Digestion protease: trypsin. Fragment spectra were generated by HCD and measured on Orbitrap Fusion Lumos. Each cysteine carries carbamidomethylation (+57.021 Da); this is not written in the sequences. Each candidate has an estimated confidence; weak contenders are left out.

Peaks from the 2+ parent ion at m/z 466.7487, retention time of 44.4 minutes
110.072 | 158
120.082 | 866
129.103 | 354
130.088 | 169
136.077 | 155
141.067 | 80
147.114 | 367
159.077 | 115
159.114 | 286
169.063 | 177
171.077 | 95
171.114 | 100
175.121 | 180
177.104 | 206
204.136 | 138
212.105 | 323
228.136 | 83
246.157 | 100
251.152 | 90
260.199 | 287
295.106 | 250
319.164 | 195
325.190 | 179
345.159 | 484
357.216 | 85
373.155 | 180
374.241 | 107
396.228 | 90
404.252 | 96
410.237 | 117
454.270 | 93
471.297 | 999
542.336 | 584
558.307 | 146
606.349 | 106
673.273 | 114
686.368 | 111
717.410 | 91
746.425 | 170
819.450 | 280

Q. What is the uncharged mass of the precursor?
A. The expression (m/z − 1.00728) × 2 evaluates to 931.483 Da.

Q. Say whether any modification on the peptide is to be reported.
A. The answer is no.

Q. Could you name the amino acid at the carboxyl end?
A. K, that is, lysine.

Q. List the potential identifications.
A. EGGFAPNLK (firm, 99%)

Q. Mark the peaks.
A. 147.11 = y1, 260.20 = y2, 374.24 = y3, 471.30 = y4, 542.34 = y5, 746.43 = y7, 129.10 = y1-H2O, 130.09 = y1-NH3, 357.22 = y3-NH3, 454.27 = y4-NH3, 169.06 = b2-H2O, 373.16 = b4-H2O, 159.08 = a2, 212.11 = internal PN, 228.14 = internal NL, 325.19 = internal PNL, 396.23 = internal APNL, 120.08 = F immonium